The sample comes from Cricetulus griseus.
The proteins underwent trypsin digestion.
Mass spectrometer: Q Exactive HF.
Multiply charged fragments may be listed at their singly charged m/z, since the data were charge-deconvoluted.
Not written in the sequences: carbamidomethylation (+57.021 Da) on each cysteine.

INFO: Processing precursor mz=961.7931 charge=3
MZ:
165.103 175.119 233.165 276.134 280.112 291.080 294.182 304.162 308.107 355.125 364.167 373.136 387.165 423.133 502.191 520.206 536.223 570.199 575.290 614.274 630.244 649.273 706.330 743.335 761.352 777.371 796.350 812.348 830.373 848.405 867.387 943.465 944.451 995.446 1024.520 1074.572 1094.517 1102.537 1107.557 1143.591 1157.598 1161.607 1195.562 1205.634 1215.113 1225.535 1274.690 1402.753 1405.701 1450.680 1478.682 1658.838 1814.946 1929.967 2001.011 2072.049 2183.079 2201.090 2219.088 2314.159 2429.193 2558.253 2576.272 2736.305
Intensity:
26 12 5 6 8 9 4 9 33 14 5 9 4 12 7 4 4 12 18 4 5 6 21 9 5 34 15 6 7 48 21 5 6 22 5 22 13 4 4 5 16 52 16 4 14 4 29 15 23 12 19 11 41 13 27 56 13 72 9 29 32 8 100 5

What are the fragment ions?
2576.272,y23
2201.090,y20
2072.049,y19
1814.946,y16
308.107,b2
2429.193,y22
2314.159,y21
2001.011,y18
1405.701,y12
995.446,y8
867.387,y7
1478.682,b13
1157.598,y21++
1195.562,y10
796.350,y6
1215.113,y22++
2183.079,y20-H2O
1094.517,y9
1929.967,y17
570.199,b4
423.133,internal CFD
175.119,y1
1450.680,a13
1658.838,y15
304.162,y2
280.112,a2
2558.253,y23-H2O
2736.305,y24
1225.535,b10
536.223,internal CFDI

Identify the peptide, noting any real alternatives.
1. FCFDIEAADRPGVPLTVQAFSEEER 99%